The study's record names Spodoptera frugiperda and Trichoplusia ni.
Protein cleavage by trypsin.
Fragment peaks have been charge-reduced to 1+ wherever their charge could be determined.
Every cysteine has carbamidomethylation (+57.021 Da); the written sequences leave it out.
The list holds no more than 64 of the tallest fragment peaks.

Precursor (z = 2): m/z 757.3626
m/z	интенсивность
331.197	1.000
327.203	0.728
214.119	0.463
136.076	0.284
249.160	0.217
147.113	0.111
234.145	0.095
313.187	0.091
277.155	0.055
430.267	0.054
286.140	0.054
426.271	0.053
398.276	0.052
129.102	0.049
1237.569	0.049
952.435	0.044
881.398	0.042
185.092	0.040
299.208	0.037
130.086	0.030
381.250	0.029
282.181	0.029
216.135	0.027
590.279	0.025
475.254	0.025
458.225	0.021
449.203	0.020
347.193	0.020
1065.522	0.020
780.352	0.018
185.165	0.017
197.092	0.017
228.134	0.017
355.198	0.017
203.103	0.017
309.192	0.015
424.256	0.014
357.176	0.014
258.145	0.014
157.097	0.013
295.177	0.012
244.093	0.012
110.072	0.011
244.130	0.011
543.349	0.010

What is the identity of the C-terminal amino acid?
K = lysine.

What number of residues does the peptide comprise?
The peptide has 13 residues.

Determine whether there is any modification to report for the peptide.
Yes. Modification(s): oxidation to kynurenine on W8.

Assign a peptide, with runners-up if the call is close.
YLGDLATW(+3.99)DQAEK, strong, 90%

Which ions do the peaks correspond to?
mz,ion
136.076,Imm-Y
249.160,a2
147.113,y1
277.155,b2
286.140,internal LGD
129.102,y1-H2O
1237.569,y11
952.435,y8
881.398,y7
130.086,y1-NH3
590.279,y5
475.254,y4
458.225,y4-NH3
449.203,b4
347.193,y3
1065.522,y9
780.352,y6
357.176,internal GDLA
258.145,y2-H2O

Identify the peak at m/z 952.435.
What appears at m/z 952.435 is y8, namely the last 8 residues (ATWDQAEK), charge 1+.

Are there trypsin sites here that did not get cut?
Zero.

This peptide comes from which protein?
threonine--tRNA ligase (LOC118265931, A0A9R0DP05, Spodoptera frugiperda), residues 507 to 519; number of other genes with the same peptide: 2.

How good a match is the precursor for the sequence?
The m/z should be 757.3621 in theory, so the error is +0.7 ppm.